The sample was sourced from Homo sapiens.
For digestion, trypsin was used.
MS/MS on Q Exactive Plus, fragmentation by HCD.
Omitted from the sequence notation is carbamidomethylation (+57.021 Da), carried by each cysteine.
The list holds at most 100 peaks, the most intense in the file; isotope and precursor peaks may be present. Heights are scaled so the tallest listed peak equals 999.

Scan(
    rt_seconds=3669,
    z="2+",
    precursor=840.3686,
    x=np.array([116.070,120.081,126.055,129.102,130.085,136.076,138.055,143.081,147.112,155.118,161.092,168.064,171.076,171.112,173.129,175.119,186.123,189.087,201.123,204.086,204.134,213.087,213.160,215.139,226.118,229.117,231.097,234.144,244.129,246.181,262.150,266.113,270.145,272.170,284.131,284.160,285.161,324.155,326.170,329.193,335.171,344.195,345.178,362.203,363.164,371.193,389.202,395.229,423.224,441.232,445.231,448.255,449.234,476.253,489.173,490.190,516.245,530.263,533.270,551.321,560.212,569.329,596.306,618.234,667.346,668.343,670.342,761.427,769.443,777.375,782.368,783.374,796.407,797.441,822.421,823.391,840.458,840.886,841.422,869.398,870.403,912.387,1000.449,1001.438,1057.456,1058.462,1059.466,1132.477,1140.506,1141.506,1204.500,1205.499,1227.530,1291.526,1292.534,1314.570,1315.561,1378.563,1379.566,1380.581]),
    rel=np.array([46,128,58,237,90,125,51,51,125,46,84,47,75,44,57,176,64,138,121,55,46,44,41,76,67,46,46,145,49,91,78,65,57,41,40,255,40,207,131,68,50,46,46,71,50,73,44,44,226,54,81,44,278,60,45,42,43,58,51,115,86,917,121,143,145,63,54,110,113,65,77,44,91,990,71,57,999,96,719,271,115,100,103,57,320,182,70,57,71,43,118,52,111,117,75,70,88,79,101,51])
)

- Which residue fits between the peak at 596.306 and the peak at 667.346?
  Gap 71.040: alanine (A), residue mass 71.037.

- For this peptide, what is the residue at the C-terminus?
  K (lysine).

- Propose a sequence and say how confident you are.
  STLSSM(ox)GMSDAFSQSK
P(correct): 0.99

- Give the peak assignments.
  120.081 → imm. F
129.102 → y1-H2O
130.085 → y1-NH3
147.112 → y1
161.092 → a2
171.076 → b2-H2O
189.087 → b2
234.144 → y2
284.160 → b3-H2O
285.161 → b3-H2O M+1
344.195 → y3-H2O
345.178 → y3-NH3
362.203 → y3
363.164 → internal-FSQ
371.193 → b4-H2O
389.202 → b4
449.234 → y4
596.306 → y5
667.346 → y6
668.343 → y6 M+1
782.368 → y7
783.374 → y7 M+1
869.398 → y8
870.403 → y8 M+1
1000.449 → y9
1057.456 → y10
1058.462 → y10 M+1
1059.466 → y10 M+2
1204.500 → y11
1205.499 → y11 M+1
1227.530 → y12-CH4SO
1291.526 → y12
1292.534 → y12 M+1
1314.570 → y13-CH4SO
1378.563 → y13
1379.566 → y13 M+1
1380.581 → y13 M+2

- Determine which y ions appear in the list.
  y1, y2, y3, y4, y5, y6, y7, y8, y9, y10, y11, y12 and y13.

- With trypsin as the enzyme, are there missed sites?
  No missed cleavages.

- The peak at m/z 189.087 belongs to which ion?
  The signal at m/z 189.087 corresponds to b2, namely the first 2 residues (ST), charge 1+.